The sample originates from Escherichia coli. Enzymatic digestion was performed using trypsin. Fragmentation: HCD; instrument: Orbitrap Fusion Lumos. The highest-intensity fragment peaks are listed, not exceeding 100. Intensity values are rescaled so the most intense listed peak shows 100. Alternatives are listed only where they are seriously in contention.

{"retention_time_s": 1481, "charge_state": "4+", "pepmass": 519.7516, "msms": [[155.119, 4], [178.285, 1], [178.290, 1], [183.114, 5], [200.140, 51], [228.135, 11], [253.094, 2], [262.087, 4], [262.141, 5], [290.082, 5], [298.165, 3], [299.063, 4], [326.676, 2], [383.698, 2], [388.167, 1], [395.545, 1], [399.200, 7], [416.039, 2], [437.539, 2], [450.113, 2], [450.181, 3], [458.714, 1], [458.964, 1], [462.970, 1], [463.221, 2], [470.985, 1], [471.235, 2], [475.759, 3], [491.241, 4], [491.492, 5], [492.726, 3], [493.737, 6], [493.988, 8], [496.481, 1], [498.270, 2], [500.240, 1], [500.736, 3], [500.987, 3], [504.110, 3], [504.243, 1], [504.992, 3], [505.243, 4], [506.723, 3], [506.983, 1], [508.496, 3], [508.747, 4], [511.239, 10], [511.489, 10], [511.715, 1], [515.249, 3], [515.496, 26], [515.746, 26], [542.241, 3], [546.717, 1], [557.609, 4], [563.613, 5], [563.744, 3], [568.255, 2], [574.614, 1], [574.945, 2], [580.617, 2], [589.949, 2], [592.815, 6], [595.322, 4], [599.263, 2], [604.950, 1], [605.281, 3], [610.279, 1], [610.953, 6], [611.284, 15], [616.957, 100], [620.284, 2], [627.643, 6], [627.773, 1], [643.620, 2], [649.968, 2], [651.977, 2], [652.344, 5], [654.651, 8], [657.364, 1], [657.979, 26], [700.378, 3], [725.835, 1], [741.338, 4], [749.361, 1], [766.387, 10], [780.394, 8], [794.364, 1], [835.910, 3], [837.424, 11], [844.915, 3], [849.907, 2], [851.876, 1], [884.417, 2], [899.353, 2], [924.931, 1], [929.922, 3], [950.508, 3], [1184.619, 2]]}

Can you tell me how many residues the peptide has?
18 residues in total.

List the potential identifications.
NIC(cam)EC(cam)SKPHIANGPVHDK 0.99

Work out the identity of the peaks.
616.957 -> y16^3, 200.140 -> a2, 515.746 -> prec-NH3^4 13C, 515.496 -> prec-NH3^4, 611.284 -> b10-H2O^2, 837.424 -> y8, 228.135 -> b2, 766.387 -> y7, 654.651 -> y17^3, 780.394 -> y14^2, 399.200 -> y3, 592.815 -> y11^2, 491.492 -> y17^4 13C, 563.613 -> y15^3, 290.082 -> internal C(cam)E, 262.141 -> y2, 652.344 -> y6, 741.338 -> b13^2, 491.241 -> y17^4, 595.322 -> y5, 262.087 -> internal C(cam)E-CO, 950.508 -> y9, 515.249 -> prec-H2O^4, 700.378 -> y13^2, 563.744 -> b9^2, 844.915 -> y15^2, 475.759 -> y9^2, 835.910 -> y15-H2O^2, 298.165 -> y5^2, 498.270 -> y4, 463.221 -> y16^4 13C, 326.676 -> y6^2, 620.284 -> b10^2, 1184.619 -> y11, 450.113 -> internal C(cam)EC(cam), 437.539 -> b11^3, 253.094 -> internal HD, 383.698 -> y7^2, 388.167 -> b3, 462.970 -> y16^4, 395.545 -> y11^3, 924.931 -> y16^2, 749.361 -> y7-NH3